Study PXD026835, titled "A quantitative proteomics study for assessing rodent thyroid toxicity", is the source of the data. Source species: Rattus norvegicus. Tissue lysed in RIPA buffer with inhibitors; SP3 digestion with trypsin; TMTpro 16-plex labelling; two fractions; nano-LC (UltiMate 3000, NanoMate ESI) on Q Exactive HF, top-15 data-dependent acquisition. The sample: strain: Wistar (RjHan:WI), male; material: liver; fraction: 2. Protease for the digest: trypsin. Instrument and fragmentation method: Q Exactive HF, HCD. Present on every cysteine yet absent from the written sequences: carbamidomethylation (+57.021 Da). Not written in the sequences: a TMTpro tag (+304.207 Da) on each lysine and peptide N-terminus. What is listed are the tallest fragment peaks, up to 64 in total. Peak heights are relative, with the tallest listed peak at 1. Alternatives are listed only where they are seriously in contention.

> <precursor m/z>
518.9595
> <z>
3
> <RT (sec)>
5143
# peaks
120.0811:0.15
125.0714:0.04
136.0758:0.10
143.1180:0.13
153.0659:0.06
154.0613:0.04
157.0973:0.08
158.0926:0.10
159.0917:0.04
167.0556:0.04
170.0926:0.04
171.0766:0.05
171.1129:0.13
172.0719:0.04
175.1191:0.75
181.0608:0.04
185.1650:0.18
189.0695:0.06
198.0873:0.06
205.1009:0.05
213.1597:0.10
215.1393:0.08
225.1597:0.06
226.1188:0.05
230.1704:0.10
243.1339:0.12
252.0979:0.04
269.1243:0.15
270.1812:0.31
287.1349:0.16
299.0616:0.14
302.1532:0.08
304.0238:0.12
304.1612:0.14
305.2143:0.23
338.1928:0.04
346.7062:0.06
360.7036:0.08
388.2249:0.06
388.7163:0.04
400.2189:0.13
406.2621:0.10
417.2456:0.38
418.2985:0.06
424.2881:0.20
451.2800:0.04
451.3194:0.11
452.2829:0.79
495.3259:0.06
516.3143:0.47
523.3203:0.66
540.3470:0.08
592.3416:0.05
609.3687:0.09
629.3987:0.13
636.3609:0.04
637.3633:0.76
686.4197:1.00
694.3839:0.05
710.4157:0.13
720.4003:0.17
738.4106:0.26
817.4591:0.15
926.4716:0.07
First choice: FANTMGLVIER (0.99)
Molecular formula: C63[13C]7H116N16[15N]2O19S; Precursor error: +0.4 ppm; Backbone bonds with an ion: 10 of 10; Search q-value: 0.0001; Protein match: 3-hydroxyanthranilate 3,4-dioxygenase (Haao, P46953); Taxon: Rattus norvegicus; Measured neutral mass: 1553.857 Da
Explained peaks:
imm F: 120.0811
internal-GL-28: 143.1180
y1-17: 158.0926
internal-GL: 171.1129
y1: 175.1191
internal-LV-28: 185.1650
internal-MG: 189.0695
internal-LV: 213.1597
internal-IE-28: 215.1393
internal-IE: 243.1339
internal-GLV: 270.1812
y2-17: 287.1349
internal-MGL: 302.1532
y2: 304.1612
cleaved tag: 305.2143
y3-17: 400.2189
y3: 417.2456
a1: 424.2881
b1: 452.2829
a2: 495.3259
y4: 516.3143
b2: 523.3203
a3: 609.3687
y5: 629.3987
b3: 637.3633
y6: 686.4197
a4: 710.4157
b4-18: 720.4003
b4: 738.4106
y7: 817.4591
b6: 926.4716